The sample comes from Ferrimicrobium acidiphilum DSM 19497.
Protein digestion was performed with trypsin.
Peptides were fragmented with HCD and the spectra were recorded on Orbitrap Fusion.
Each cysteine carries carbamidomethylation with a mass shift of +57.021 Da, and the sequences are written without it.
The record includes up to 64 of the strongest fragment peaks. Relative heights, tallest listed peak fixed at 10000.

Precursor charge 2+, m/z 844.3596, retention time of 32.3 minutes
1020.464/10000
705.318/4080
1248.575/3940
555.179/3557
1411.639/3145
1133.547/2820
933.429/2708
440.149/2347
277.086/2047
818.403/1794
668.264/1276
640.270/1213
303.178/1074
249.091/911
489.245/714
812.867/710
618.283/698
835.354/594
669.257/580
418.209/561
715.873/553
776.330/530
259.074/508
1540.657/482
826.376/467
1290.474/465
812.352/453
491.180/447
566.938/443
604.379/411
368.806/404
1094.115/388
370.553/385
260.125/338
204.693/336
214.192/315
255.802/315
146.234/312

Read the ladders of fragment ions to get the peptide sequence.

The precursor ion (m/z 844.3596, charge 2+) has a neutral mass of 1686.705 Da.

We read the y series from the C-terminus, starting from water plus a proton (19.018):
y ion 303.178: +284.160 = perhaps Q + R (order unknown)
y ion 418.209: +115.031 = D
y ion 489.245: +71.036 = A
y ion 618.283: +129.038 = E
y ion 705.318: +87.035 = S
y ion 818.403: +113.085 = L/I
y ion 933.429: +115.026 = D
y ion 1020.464: +87.035 = S
y ion 1133.547: +113.083 = L/I
y ion 1248.575: +115.028 = D
y ion 1411.639: +163.064 = Y
From the end of the y ladder to the whole peptide (MH+): 276.07 = perhaps E + M(+15.99) (order unknown)

b series, N-terminal residue first, counted from a proton (1.007):
b2 277.086: +276.079 = perhaps E + M(+15.99) (order unknown)
b3 440.149: +163.063 = Y
b4 555.179: +115.030 = D
b5 668.264: +113.085 = L/I

What the steps support is <276.079>YDLSDLSEAD<284.160>; they leave the rest open. L is written for L/I.

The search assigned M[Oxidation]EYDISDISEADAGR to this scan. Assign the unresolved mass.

276.079 = M[Oxidation]E (calculated 276.078)
284.160 = AGR (calculated 284.160)
Calculated mass 1686.704 Da; observed 1686.705 Da.

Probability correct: 0.99
Fragment annotation: 303.178 y3 | 418.209 y4 | 489.245 y5 | 618.283 y6 | 705.318 y7 | 818.403 y8 | 933.429 y9 | 1020.464 y10 | 1133.547 y11 | 1248.575 y12 | 1411.639 y13 | 277.086 b2 | 440.149 b3 | 555.179 b4 | 668.264 b5 | 259.074 b2-H2O | 491.180 b4-CH4SO | 249.091 a2 | 640.270 a5 | 835.354 precursor-H2O++